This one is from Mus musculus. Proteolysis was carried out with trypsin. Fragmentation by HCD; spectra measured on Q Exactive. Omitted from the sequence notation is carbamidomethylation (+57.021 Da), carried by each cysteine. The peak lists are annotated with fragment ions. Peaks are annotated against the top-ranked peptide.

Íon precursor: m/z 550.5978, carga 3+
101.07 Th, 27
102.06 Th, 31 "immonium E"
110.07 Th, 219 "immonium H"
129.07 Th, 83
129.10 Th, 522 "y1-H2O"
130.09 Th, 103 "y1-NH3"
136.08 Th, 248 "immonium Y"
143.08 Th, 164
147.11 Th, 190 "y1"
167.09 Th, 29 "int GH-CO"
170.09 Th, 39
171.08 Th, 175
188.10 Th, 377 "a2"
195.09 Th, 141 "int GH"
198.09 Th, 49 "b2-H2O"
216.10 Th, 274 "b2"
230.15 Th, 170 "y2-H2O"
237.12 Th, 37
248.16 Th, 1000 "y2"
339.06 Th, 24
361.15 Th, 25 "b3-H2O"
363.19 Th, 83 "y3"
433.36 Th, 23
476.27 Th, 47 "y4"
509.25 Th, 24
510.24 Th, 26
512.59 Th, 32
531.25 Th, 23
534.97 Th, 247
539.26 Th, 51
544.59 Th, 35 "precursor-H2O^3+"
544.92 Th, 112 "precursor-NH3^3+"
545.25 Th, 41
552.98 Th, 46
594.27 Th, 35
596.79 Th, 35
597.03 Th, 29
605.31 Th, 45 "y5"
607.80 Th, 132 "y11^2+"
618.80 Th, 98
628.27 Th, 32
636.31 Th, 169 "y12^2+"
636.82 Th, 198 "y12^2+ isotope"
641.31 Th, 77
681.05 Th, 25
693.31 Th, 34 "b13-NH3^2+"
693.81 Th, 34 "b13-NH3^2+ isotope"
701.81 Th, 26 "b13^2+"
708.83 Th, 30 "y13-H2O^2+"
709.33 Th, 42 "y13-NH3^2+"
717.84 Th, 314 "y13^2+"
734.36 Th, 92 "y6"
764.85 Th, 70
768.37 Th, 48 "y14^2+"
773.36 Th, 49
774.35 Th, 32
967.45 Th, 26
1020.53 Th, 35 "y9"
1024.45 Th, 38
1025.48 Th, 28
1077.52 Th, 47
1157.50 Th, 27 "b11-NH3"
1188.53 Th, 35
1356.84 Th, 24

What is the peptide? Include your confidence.
- NTYGHGSAKEEIDTK: 99%